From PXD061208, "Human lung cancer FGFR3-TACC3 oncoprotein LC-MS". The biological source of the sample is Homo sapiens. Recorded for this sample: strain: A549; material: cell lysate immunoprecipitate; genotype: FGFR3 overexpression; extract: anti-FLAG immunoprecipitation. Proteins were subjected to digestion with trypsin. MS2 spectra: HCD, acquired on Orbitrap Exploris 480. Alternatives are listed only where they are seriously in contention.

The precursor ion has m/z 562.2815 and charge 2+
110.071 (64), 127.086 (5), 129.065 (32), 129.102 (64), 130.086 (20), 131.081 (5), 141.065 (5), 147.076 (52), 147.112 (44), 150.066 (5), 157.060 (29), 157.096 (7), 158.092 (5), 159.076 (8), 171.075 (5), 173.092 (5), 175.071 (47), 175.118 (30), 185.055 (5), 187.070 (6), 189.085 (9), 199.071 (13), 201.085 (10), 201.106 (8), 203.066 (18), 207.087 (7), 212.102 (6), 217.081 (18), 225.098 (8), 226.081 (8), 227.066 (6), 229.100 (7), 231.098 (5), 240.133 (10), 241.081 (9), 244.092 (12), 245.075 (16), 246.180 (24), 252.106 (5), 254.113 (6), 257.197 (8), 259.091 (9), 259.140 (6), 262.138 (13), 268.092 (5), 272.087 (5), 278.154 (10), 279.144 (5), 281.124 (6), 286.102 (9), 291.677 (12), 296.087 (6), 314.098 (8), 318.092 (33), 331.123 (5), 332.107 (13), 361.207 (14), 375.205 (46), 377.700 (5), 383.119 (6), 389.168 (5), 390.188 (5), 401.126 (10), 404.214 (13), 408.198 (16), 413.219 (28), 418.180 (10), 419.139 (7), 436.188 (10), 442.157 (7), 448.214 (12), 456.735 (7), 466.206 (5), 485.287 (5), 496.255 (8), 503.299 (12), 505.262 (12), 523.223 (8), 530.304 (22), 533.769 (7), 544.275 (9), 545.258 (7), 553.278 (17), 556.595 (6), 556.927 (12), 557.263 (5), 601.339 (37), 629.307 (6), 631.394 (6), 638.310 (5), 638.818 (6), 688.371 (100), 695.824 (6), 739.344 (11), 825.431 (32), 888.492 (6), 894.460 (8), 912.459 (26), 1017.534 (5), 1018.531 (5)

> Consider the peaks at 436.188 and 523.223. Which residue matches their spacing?
Here the gap is 87.035, a match for serine (S) with its residue mass of 87.032.

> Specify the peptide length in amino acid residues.
It contains 12 residues.

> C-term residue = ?
Arginine, R.

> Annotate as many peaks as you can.
110.071 (imm. H), 158.092 (y1-17), 175.118 (y1), 212.102 (b3), 281.124 (b4-18), 404.214 (y8-18^2), 408.198 (a5), 413.219 (y8^2), 418.180 (b5-18), 436.188 (b5), 456.735 (y9^2), 496.255 (y10-18^2), 505.262 (y10^2), 523.223 (b6), 530.304 (y5), 533.769 (y11^2), 553.278 (p-18^2), 601.339 (y6), 688.371 (y7), 825.431 (y8), 912.459 (y9)

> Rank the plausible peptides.
* GGPSHSAGANLR (very strong)
Probable co-eluting peptide: SSSSEDSSSDEEEEQKKPMK [z=4] - 147.112 (y1), 175.071 (b2), 278.154 (y2), 375.205 (y3), 503.299 (y4), 631.394 (y5), 888.492 (y7), 1017.534 (y8)